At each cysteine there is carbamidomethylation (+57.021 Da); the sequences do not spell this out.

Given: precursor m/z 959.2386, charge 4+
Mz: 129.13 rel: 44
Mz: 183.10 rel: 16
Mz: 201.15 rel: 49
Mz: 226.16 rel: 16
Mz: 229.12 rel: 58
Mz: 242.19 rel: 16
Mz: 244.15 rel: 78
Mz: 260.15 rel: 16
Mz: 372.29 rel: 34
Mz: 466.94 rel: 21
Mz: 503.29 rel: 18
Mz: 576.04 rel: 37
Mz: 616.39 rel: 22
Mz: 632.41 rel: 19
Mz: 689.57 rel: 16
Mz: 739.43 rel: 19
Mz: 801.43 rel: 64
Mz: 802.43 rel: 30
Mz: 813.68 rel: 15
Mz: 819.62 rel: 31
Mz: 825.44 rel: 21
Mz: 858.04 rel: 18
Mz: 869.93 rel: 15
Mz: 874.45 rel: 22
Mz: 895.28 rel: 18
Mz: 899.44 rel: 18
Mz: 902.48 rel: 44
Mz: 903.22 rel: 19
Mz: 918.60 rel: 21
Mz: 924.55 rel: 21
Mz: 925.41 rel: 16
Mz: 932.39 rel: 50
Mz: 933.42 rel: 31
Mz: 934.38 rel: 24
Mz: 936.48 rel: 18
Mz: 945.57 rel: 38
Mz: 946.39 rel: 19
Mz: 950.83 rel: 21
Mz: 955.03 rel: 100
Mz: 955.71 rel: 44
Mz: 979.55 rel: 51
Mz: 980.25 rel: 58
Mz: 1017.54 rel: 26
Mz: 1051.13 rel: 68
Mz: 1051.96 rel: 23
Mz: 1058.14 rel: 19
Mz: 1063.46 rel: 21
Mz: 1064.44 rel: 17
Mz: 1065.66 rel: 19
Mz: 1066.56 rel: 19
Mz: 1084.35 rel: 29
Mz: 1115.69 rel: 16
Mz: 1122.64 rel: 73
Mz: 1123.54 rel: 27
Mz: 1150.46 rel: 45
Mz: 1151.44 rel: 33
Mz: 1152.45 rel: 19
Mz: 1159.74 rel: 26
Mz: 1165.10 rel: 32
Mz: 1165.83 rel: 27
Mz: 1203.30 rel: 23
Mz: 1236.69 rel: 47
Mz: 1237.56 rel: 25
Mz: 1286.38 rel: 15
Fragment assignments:
244.15: y2 +PK
372.29: y3 +K
503.29: y4 +M
616.39: y5 +L
801.43: y7 +GQ
932.39: y8 +M
466.94: y8^2
1063.46: y9 +M
819.62: y23^3
979.55: y27^3
1165.10: y32^3
229.12: b2 +EV
945.57: b17^2
1058.14: b19^2 +PQ
1236.69: b23^2
129.13: y1-H2O
226.16: y2-H2O
936.48: b17-H2O^2
201.15: a2
576.04: b10^2 or y10^2
632.41: b11^2 or y11^2
739.43: b13^2 or y13^2
858.04: y24^3 or b24^3
924.55: y17^2 or b26^3
1017.54: b9-H2O or y28^3
1051.13: y19^2 or y29^3
1122.64: y31^3 or a10
1150.46: y10 or b10
1286.38: y24^2 or b24^2
955.03: precursor-H2O^4
802.43: y7 13C
933.42: y8 13C
1064.44: y9 13C
Putative IDs:
* EVIQDVTLHDLDVANARPQGGQDVLSMMGQLMKPK | very strong
Mods: none; Elemental formula: C163H273N47O53S3; Share of listed intensity explained: 63%; Source protein: RuvB-like helicase 1 (pont, Q9VH07); Location: 233-267; Taxon: Drosophila melanogaster; Measured neutral mass: 3832.925 Da; Order not shown by the fragments: E1-V2, Q4-L8, H9-D12, V13-R17, P18-Q19, G20-D23, V24-S26, G29-Q30, P34-K35

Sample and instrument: Organisms in this study: Drosophila melanogaster and Homo sapiens. Recorded for this sample: strain: S2. For digestion, trypsin was used. The instrument was Orbitrap Fusion. Fragment masses are of low resolution, good to about 0.5 m/z.